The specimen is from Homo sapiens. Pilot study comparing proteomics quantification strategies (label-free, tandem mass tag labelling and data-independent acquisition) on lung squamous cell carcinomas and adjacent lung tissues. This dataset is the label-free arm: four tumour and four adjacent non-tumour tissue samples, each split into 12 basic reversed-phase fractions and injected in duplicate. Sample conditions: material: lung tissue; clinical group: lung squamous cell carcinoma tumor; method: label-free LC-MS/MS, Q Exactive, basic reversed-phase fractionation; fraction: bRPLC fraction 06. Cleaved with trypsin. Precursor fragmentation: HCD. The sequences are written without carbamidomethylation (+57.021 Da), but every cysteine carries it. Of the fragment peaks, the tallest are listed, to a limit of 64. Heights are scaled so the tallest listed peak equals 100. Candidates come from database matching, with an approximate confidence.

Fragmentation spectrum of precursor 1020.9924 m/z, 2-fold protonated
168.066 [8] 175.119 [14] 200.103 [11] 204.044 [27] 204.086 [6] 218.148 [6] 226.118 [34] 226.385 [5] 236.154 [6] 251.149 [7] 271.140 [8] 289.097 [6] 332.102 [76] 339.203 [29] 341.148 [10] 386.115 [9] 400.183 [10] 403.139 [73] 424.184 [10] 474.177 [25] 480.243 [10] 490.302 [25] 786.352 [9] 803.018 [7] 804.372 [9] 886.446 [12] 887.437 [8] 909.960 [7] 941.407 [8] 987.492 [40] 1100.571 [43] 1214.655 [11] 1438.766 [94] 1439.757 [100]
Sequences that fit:
#1 [Carbamyl]-CQAAEPQIITGSHDTTIR (prob. 0.99)
Modifications: carbamylation on the N-terminus
Matched intensity: 84%
Cleavages seen: 10 of 17
Peak assignments: y1 = 175.119; int QA = 200.103; b1 = 204.044; int PQ = 226.118; int QAA = 271.140; b2 = 332.102; int PQI = 339.203; b3-NH3 = 386.115; int QAAE = 400.183; b3 = 403.139; b4 = 474.177; y4 = 490.302; y8 = 886.446; b8 = 941.407; y9 = 987.492; y10 = 1100.571; y13 = 1438.766; y13 13C = 1439.757